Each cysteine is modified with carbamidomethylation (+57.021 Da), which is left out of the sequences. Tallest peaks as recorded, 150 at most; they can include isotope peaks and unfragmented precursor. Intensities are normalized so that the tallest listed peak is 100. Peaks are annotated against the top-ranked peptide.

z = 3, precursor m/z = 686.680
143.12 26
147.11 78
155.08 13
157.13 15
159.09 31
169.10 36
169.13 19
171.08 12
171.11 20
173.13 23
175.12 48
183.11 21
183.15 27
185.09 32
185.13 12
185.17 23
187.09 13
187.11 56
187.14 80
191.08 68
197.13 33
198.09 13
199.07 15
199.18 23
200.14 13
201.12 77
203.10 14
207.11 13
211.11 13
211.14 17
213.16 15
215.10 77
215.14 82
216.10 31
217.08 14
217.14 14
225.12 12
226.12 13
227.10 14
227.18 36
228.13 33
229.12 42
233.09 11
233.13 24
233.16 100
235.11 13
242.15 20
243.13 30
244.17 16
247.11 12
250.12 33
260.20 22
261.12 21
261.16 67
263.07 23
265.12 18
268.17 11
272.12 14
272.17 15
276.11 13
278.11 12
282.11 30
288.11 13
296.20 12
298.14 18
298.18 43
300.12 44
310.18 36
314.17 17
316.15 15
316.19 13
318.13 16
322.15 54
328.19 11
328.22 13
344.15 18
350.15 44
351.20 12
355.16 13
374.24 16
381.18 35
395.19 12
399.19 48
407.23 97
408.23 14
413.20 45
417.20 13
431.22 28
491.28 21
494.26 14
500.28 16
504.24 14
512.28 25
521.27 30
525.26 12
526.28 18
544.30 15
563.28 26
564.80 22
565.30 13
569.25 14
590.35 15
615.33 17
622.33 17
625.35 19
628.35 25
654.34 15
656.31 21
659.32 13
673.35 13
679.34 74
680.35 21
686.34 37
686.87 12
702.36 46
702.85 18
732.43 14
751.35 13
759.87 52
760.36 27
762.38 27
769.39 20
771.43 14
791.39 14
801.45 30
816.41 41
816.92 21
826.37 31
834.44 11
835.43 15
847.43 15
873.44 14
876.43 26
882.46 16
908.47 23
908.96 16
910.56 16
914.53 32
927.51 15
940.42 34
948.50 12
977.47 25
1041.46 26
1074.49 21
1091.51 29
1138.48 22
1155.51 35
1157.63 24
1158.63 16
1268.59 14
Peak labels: 147.11 = y_1+ | 310.18 = y_2+ | 407.23 = y_3+ | 521.27 = y_4+ | 679.34 = y_6+ | 826.37 = y_7+ | 940.42 = y_8+ | 1041.46 = y_9+ | 1155.51 = y_10+ | 1268.59 = y_11+ | 215.10 = b_2+ | 316.15 = b_3+ | 417.20 = b_4+ | 504.24 = y_4-NH3+ | 762.38 = y_7-CH4SO+ | 977.47 = y_9-CH4SO+ | 1091.51 = y_10-CH4SO+ | 1138.48 = y_10-NH3+ | 569.25 = y_10-H2O++ | 298.14 = b_3-H2O+ | 399.19 = b_4-H2O+ | 512.28 = b_5-H2O+ | 625.35 = b_6-H2O+ | 187.11 = a_2+ | 298.18 = TTI-H2O internal | 300.12 = DTT-H2O internal | 316.19 = TTI internal | 318.13 = DTT internal | 328.22 = TIL internal | 374.24 = ILF internal | 431.22 = DTTI internal | 408.23 = y_3+ isotope | 680.35 = y_6+ isotope
Call: VDTTILFLNTNM(ox)GTNPYK - confident, 99%
PTMs: oxidation on M12
Molecular formula: C91H144N22O30S
Theoretical neutral mass: 2057.0139 Da
Intensity explained: 28%
Bond coverage: 13 of 17
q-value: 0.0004
Measured neutral mass: 2057.018 Da

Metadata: Species listed for the study: Caenorhabditis elegans and Homo sapiens. enzyme=trypsin. MS/MS on Q Exactive HF, fragmentation by HCD.